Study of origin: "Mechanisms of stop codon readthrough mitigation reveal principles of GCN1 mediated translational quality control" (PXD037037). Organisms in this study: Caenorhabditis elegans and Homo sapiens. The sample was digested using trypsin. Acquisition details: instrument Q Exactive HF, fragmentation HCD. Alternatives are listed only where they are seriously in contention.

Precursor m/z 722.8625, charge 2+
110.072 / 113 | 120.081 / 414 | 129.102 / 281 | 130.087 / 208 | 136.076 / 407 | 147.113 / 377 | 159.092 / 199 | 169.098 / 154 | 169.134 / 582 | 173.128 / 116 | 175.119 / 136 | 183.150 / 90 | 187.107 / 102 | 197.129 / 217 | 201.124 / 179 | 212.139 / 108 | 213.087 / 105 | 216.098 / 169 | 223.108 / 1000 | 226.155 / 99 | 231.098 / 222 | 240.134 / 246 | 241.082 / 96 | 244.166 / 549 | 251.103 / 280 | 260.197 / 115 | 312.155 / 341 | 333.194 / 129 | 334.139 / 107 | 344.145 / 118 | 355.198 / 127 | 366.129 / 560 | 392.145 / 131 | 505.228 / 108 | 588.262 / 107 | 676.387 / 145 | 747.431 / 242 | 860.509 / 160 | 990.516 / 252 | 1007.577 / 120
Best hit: EEPVDFEILEPK
P(correct): 0.90
Runners-up: none found
Calculated mass: 1443.7133 Da
Bond coverage: 3 of 11
Neutral mass: 1443.710 Da
Fragment ions: 120.081: F immonium, 129.102: y1-H2O, 130.087: y1-NH3, 147.113: y1, 226.155: y2-H2O, 231.098: a2, 241.082: b2-H2O, 244.166: y2, 312.155: internal PVD, 355.198: y3-H2O, 392.145: internal DFE, 505.228: internal DFEI, 588.262: internal PVDFE, 990.516: y8
Looks chimeric with: SYDAFIASESLIK/2 at m/z 722.37, with 251.103: b2, 260.197: y2, 366.129: b3, 676.387: y6, 860.509: y8, 1007.577: y9